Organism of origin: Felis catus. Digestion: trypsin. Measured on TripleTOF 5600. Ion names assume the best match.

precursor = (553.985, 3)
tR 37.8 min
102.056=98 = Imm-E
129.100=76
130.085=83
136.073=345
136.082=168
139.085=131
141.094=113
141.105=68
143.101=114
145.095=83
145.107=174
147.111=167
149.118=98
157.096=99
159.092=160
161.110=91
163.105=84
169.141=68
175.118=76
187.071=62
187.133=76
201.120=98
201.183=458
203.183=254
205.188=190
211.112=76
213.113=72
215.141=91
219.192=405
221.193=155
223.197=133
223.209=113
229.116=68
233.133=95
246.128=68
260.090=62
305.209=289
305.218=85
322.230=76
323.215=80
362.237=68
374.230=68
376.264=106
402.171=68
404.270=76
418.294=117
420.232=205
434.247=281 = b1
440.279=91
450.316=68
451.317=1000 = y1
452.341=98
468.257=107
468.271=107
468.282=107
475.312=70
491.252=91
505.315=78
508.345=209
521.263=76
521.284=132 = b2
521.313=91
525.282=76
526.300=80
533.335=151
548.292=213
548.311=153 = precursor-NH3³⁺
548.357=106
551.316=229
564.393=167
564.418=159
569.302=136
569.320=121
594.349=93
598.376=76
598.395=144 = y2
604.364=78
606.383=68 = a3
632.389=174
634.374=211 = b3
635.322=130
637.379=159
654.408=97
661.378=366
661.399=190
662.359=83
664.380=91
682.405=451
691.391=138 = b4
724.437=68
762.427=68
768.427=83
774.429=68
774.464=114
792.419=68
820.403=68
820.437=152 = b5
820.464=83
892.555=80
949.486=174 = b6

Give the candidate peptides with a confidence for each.
[+304.2054]-ESLGEELFK[+304.2054]
Probability: 95%

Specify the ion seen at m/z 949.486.
Identity of m/z 949.486: b6 - the first 6 residues (ESLGEE), charge 1+.